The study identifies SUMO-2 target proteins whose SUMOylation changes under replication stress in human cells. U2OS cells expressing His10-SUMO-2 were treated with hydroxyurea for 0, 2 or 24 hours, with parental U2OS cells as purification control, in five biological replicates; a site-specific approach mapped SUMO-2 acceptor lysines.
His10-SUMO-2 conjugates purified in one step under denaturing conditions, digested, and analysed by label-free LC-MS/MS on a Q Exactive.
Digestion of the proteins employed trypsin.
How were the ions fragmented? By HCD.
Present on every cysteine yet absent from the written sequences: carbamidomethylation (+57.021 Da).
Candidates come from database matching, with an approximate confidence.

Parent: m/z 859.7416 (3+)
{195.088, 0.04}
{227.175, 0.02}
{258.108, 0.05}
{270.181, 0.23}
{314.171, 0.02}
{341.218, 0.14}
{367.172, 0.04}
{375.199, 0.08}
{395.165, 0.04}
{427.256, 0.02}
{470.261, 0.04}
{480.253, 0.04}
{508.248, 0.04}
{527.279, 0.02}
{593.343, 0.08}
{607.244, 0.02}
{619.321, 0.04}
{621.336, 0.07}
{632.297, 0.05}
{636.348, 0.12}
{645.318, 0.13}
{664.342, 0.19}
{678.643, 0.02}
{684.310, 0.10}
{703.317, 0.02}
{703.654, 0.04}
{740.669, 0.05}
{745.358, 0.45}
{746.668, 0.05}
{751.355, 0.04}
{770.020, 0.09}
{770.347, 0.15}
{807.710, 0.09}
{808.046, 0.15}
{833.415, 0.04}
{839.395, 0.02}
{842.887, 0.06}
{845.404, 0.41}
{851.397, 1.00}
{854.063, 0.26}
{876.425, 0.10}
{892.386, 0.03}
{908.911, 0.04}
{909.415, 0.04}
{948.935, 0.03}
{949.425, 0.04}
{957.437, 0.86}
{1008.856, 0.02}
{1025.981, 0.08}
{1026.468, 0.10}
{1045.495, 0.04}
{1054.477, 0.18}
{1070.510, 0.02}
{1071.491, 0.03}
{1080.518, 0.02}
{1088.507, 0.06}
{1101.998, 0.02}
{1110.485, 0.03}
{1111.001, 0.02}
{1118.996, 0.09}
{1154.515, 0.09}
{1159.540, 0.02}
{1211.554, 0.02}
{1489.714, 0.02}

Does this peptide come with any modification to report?
Yes, the peptide carries carbamylation on the N-terminus.

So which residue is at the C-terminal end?
That is arginine (R).

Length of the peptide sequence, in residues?
The peptide is 22 residues long.

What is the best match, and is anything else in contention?
[Carbamyl]-LLAEGHPDPDAELQRMEQEAER
Conf.: secure, 99%
Close rivals: none

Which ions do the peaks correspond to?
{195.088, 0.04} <int. GH>
{227.175, 0.02} <none>
{258.108, 0.05} <int. EQ>
{270.181, 0.23} <b2>
{314.171, 0.02} <int. LAE>
{341.218, 0.14} <b3>
{367.172, 0.04} <none>
{375.199, 0.08} <y3>
{395.165, 0.04} <int. AEGH>
{427.256, 0.02} <none>
{470.261, 0.04} <b4>
{480.253, 0.04} <none>
{508.248, 0.04} <none>
{527.279, 0.02} <b5>
{593.343, 0.08} <none>
{607.244, 0.02} <none>
{619.321, 0.04} <none>
{621.336, 0.07} <none>
{632.297, 0.05} <y5>
{636.348, 0.12} <a6>
{645.318, 0.13} <y10 2+>
{664.342, 0.19} <b6>
{678.643, 0.02} <none>
{684.310, 0.10} <none>
{703.317, 0.02} <none>
{703.654, 0.04} <none>
{740.669, 0.05} <none>
{745.358, 0.45} <y12 2+>
{746.668, 0.05} <none>
{751.355, 0.04} <none>
{770.020, 0.09} <none>
{770.347, 0.15} <none>
{807.710, 0.09} <y21 3+>
{808.046, 0.15} <y21 3+ isotope>
{833.415, 0.04} <none>
{839.395, 0.02} <none>
{842.887, 0.06} <y14-NH3 2+>
{845.404, 0.41} <none>
{851.397, 1.00} <y14 2+>
{854.063, 0.26} <parent-NH3 3+>
{876.425, 0.10} <b8>
{892.386, 0.03} <y7>
{908.911, 0.04} <y15 2+>
{909.415, 0.04} <y15 2+ isotope>
{948.935, 0.03} <none>
{949.425, 0.04} <none>
{957.437, 0.86} <y16 2+>
{1008.856, 0.02} <none>
{1025.981, 0.08} <none>
{1026.468, 0.10} <none>
{1045.495, 0.04} <none>
{1054.477, 0.18} <y18 2+>
{1070.510, 0.02} <none>
{1071.491, 0.03} <none>
{1080.518, 0.02} <none>
{1088.507, 0.06} <b10>
{1101.998, 0.02} <b19 2+>
{1110.485, 0.03} <y19-NH3 2+>
{1111.001, 0.02} <none>
{1118.996, 0.09} <y19 2+>
{1154.515, 0.09} <y20 2+>
{1159.540, 0.02} <b11>
{1211.554, 0.02} <none>
{1489.714, 0.02} <y12>